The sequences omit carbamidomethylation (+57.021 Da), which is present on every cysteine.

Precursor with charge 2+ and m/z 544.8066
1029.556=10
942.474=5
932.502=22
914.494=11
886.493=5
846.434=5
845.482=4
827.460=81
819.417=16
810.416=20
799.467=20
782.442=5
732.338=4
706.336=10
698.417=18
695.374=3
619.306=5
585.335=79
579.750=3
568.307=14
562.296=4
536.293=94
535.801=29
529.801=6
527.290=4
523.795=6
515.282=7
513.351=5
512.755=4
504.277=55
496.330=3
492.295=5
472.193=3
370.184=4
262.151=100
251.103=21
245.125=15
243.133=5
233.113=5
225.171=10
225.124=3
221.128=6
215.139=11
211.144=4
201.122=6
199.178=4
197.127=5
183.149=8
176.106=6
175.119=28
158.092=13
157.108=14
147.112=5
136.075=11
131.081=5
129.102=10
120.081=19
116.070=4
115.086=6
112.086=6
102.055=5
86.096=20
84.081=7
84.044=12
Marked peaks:
| m/z | ion |
|---|---|
| 262.151 | y(2) |
| 536.293 | prec-17^2 |
| 827.460 | b(7) |
| 585.335 | b(5) |
| 504.277 | y(4) |
| 535.801 | prec-18^2 |
| 175.119 | y(1) |
| 932.502 | y(8) |
| 799.467 | a(7) |
| 86.096 | imm L/I |
| 698.417 | b(6) |
| 819.417 | y(7) |
| 245.125 | y(2)-17 |
| 568.307 | b(5)-17 |
| 157.108 | y(1)-18 |
| 158.092 | y(1)-17 |
| 84.044 | imm E-18 |
| 215.139 | int. LE-28 |
| 914.494 | b(8) |
| 706.336 | y(6) |
| 112.086 | imm R-17 |
| 201.122 | int. LS |
| 619.306 | y(5) |
| 886.493 | a(8) |
| 102.055 | imm E |
| 243.133 | int. LE |
| 225.124 | int. LE-18 |
Peptide: RLLSDLESR (0.99)
Mods: none; Chemical formula: C45H81N15O16; Calculated monoisotopic mass: 1087.5986 Da; Intensity explained: 74%; Bond coverage: 8 of 8; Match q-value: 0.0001; Observed mass: 1087.599 Da; Residues the ladder does not order: none

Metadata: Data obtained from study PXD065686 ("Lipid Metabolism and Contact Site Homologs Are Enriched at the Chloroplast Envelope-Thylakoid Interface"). Sample origin: Lathyrus oleraceus. Sample details: material: chloroplast membrane fraction; extract: sucrose gradient membrane fraction, in-gel tryptic digest. Peptides were generated by digestion with trypsin. Data acquired on Orbitrap Eclipse.